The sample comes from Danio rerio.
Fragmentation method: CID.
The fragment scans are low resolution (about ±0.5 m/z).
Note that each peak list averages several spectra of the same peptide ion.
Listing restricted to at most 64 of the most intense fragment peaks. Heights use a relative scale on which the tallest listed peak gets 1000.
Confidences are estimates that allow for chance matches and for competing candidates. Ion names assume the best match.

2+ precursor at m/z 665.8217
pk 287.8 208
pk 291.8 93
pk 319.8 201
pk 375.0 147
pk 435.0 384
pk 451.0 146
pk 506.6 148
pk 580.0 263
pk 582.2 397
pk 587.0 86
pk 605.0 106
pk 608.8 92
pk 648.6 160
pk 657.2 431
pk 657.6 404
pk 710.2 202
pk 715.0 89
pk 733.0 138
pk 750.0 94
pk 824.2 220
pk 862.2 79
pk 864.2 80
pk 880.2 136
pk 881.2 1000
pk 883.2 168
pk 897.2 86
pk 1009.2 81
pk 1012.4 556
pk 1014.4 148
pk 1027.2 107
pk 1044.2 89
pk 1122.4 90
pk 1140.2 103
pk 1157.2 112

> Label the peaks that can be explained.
[(287.8, "y2"), (435.0, "y3"), (506.6, "y8 2+"), (580.0, "y9 2+"), (582.2, "y4"), (608.8, "y10 2+"), (657.6, "precursor-NH3 2+"), (710.2, "y5"), (824.2, "y6"), (864.2, "y7-NH3"), (881.2, "y7"), (1012.4, "y8")]

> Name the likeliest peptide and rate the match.
- NGFMGNQFFLR - very strong

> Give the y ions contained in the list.
y2, y3, y4, y5, y6, y7, y8, y9 and y10.

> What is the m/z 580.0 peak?
m/z 580.0: y9 2+, the last 9 residues (FMGNQFFLR), charge 2+.

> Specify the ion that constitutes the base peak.
You are looking at y7 at m/z 881.2, which corresponds to the last 7 residues (GNQFFLR), charge 1+.